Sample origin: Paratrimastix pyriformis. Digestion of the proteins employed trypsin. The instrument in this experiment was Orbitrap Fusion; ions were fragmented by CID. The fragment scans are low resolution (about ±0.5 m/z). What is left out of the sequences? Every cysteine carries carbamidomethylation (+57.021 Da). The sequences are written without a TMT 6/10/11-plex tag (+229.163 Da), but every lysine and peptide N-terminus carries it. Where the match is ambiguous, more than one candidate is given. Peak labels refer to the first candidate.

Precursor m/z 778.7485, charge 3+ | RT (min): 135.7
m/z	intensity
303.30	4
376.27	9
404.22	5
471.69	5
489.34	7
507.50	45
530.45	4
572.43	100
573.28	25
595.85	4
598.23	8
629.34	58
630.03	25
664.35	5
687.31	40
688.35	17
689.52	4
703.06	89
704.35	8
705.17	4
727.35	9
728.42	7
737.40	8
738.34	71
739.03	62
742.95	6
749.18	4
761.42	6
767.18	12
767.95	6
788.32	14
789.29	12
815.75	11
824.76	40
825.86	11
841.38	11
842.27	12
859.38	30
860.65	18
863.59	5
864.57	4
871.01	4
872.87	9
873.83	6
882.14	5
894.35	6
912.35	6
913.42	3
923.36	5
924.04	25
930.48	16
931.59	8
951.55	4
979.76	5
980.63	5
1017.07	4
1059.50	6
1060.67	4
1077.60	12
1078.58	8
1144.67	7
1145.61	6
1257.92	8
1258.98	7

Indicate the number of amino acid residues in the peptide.
20 amino acid residues.

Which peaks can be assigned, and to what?
y2 +QR at 303.30, y3 +T at 404.22, y5 +PA at 572.43, y6 +D at 687.31, y7 +T at 788.32, y8 +A at 859.38, y9 +A at 930.48, y10 +F at 1077.60, y11²⁺ +L at 595.85, b4 at 598.23, b5 +E at 727.35, b8²⁺ +SQA at 507.50, b9 +M at 1144.67, b10 +L at 1257.92, b10²⁺ at 629.34, b11²⁺ +F at 703.06, b12²⁺ +A at 738.34, b14²⁺ +AT at 824.76, b15²⁺ +D at 882.14, y8-H2O at 841.38, y8-NH3 at 842.27, y9-H2O at 912.35, y10-H2O at 1059.50, b14-H2O²⁺ at 815.75, b15-H2O²⁺ at 872.87, y5 iso1 at 573.28, y6 iso1 at 688.35, y9 iso1 at 931.59, y10-H2O iso1 at 1060.67, y10 iso1 at 1078.58, b10 iso1 at 1258.98

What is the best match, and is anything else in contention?
LVGVESQAMLFAATDPATQR
P(correct): 0.99
Other contenders: none in contention

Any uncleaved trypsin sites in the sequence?
None.